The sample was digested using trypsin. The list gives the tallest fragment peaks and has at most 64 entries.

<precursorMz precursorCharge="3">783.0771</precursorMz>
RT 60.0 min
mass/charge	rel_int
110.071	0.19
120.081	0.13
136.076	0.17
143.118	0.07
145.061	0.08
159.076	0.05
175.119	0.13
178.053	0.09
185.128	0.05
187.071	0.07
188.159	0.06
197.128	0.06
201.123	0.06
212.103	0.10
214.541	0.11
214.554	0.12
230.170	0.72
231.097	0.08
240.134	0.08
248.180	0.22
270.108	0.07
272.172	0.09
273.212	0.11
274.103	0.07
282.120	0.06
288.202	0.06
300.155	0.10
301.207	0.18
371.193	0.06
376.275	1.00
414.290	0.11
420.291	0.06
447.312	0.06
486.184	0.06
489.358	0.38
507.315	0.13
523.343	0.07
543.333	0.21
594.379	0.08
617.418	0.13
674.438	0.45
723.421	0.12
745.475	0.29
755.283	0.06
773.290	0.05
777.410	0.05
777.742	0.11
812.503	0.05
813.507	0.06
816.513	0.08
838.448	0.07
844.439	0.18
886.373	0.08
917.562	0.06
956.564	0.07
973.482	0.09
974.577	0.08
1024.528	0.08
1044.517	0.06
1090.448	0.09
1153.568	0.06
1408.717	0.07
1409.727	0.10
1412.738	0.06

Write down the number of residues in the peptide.
22 residues long.

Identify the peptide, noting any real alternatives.
SGETEDATIADLAVGTAAGQIK[TMT6plex], probability 99%

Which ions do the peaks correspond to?
ion	m/z
b2	145.06
intact tag	230.17
b3	274.10
int(IAD)	300.16
int(ADLA)	371.19
y1	376.28
b5-H2O	486.18
y2	489.36
y3	617.42
y4	674.44
y5	745.48
b8-H2O	773.29
y6	816.51
b9-H2O	886.37
y7	917.56
y8-H2O	956.56
y8	974.58
b11	1090.45

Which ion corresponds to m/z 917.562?
The ion at m/z 917.562 is y7, corresponding to the last 7 residues (TAAGQIK), charge 1+.

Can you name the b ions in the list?
b2, b3 and b11.

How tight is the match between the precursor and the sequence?
The mass error is -1.0 ppm, as the calculated m/z is 783.0779.

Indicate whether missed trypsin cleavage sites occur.
No.